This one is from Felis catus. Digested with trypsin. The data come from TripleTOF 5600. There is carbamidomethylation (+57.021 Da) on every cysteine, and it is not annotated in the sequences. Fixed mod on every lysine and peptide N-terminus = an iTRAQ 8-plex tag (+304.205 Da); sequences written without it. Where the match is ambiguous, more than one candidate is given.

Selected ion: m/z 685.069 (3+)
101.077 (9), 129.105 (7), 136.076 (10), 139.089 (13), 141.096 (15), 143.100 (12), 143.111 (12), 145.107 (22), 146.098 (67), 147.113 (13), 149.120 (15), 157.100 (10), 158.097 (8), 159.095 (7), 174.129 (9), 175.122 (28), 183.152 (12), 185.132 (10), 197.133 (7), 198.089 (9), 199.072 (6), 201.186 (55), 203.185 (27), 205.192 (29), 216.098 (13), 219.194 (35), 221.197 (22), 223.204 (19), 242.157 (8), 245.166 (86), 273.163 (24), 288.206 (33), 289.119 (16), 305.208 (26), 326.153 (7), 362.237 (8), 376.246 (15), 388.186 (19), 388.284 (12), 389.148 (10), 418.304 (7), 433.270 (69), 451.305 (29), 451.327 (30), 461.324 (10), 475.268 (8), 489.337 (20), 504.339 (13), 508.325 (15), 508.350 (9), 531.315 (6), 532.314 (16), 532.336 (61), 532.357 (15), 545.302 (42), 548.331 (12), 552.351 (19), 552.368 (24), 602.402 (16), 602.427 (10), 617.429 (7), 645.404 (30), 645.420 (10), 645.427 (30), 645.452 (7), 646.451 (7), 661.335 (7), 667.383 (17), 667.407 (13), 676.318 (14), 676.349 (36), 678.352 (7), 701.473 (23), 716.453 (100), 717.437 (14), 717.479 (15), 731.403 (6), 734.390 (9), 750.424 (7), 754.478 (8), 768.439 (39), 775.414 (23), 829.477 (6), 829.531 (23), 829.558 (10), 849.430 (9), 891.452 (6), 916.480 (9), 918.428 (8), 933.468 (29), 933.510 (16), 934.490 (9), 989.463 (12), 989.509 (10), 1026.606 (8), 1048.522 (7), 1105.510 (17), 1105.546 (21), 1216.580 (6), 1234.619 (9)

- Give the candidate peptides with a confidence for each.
  * QVLALQSQLTDTK 0.99

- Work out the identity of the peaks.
  b1	433.270
y1	451.327
a2	504.339
b2	532.336
y2	552.368
a3	617.429
b3	645.420
y3	667.383
b4	716.453
y4-H2O	750.424
y4	768.439
b5	829.558
b7-H2O	1026.606